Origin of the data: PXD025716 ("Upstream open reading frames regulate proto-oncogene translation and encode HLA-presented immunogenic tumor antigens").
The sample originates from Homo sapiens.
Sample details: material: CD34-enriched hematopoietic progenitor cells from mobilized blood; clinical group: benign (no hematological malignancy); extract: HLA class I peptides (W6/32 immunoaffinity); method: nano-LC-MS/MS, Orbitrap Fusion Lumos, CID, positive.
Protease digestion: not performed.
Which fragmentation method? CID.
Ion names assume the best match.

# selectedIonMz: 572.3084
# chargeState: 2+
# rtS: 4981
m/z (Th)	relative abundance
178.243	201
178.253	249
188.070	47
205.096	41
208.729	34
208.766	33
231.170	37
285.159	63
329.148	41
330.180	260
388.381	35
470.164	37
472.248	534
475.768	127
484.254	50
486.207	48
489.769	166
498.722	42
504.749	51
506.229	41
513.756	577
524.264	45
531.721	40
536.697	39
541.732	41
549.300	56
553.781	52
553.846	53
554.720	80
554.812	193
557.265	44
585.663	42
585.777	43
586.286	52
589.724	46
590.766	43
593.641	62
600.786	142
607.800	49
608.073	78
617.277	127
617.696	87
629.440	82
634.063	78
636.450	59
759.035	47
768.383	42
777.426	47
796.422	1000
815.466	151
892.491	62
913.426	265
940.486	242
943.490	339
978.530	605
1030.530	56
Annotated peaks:
  329.148 y2
  586.286 y4
  796.422 y6
  943.490 y7
  472.248 y7^2+
  1030.530 y8
  815.466 b7
  978.530 b8
  489.769 b8^2+
  330.180 b3-H2O
Putative IDs:
  ISFPLKEYF (99%)
Formula: C58H82N10O14
Precursor error: +0.9 ppm
Share of listed intensity explained: 45%
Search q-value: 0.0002
Protein's organism: Homo sapiens